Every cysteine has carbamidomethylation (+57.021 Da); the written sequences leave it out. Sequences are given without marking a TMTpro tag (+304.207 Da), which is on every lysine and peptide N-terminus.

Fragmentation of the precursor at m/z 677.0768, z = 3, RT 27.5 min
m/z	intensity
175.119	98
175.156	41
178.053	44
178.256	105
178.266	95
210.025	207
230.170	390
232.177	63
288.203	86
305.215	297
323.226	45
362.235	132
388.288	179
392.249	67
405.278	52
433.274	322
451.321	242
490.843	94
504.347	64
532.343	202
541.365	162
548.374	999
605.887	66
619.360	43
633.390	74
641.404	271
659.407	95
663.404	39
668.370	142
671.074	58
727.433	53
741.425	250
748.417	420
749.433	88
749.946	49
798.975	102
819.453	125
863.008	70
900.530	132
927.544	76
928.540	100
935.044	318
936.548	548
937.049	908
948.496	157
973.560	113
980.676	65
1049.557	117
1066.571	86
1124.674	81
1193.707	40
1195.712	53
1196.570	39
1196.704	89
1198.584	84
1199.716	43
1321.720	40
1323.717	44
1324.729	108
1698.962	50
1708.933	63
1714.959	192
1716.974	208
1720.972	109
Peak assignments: 451.321 is y1+ +K; 548.374 is y2+ +P; 980.676 is y3+ +K; 490.843 is y3++; 541.365 is y4++ +T; 605.887 is y5++ +E; 641.404 is y6++ +A; 798.975 is y9++ +VTD; 433.274 is b1+ +Q; 532.343 is b2+ +V; 633.390 is b3+ +T; 748.417 is b4+ +D; 819.453 is b5+ +A; 948.496 is b6+ +E; 741.425 is b8++ +TK; 405.278 is a1+; 504.347 is a2+; 671.074 is p-H2O+++; 663.404 is int ETK; 305.215 is cleaved tag
Putative IDs:
1) QVTDAETKPK (prob. 99%)
Chemical formula: C71[13C]21H156N16[15N]6O27 | Precursor mass error: +2.4 ppm | Matched intensity: 41% | Bonds covered: 9 of 9 | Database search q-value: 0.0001 | Precursor neutral mass: 2028.209 Da | Residues the ladder does not order: none

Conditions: Taxon: Mus musculus. Conditions of this sample: material: heart. Digestion: trypsin. Acquired on Orbitrap Fusion Lumos with HCD.